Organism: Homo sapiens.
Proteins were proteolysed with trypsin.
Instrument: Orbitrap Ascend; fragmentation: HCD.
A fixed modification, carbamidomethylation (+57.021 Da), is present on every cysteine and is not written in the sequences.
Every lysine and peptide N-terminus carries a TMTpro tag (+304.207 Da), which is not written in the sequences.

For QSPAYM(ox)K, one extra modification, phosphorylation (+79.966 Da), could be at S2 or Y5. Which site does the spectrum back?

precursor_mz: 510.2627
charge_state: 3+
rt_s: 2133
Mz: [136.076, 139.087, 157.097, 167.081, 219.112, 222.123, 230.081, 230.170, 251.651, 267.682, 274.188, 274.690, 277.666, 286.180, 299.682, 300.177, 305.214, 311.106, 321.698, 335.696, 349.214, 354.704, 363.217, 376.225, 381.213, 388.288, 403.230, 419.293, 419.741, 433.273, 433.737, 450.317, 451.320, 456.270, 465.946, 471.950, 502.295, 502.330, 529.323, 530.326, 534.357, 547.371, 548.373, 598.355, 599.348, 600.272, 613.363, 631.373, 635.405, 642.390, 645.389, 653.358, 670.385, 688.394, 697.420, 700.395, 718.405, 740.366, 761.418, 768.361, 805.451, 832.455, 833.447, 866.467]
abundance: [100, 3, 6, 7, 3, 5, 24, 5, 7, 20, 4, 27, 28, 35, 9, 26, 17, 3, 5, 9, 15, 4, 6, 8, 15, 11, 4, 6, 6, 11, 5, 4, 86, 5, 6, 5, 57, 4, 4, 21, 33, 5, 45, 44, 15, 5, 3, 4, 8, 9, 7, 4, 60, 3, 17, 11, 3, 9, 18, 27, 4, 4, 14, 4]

A modification at S2 accounts for y3^2+ at 381.213, y3 at 761.418 and b4 at 768.361, whereas one at Y5 does not. The modification is located at S2, i.e. QS(ph)PAYM(ox)K.

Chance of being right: 99%
Fragment ions:
imm. Y	136.08
y2-CH4SO^2+	267.68
y2^2+	299.68
whole tag	305.21
internal YM(ox)	311.11
y3-CH4SO^2+	349.21
y3^2+	381.21
b1	433.27
y1	451.32
b2-H3PO4	502.30
y2-CH4SO	534.36
y2	598.36
b3-H3PO4	599.35
b2	600.27
b4-H3PO4	670.39
y3-CH4SO	697.42
a4	740.37
y3	761.42
b4	768.36
y4	832.46
b5-H3PO4	833.45